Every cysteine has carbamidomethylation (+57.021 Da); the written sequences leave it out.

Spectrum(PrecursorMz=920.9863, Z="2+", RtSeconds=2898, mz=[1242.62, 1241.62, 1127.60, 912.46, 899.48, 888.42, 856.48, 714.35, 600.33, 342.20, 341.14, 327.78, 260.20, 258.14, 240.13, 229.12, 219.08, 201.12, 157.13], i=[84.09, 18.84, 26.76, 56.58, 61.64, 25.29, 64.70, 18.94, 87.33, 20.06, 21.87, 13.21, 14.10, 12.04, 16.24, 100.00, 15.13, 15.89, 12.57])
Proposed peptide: VELEKDDLGNKPQDIK
Match confidence: probable
Error: +0.1 ppm | Bond coverage: 7 of 15 | Measured neutral mass: 1839.958 Da | Order taken from the database: V1-E2, E4-K5, D7-L8, G9-K11, P12-D14, I15-K16
Peak labels:
b2 229.12
y5 600.33
y11 1242.62
y8 899.48
precursor-NH3²⁺ 912.46
y10 1127.60
internal PQD 341.14
b3 342.20
b6 714.35
b11 1241.62
internal EK-H2O 240.13
a2 201.12
y2 260.20
internal EK 258.14

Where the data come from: Proteolysis was carried out with trypsin. The peptides were measured on Q Exactive.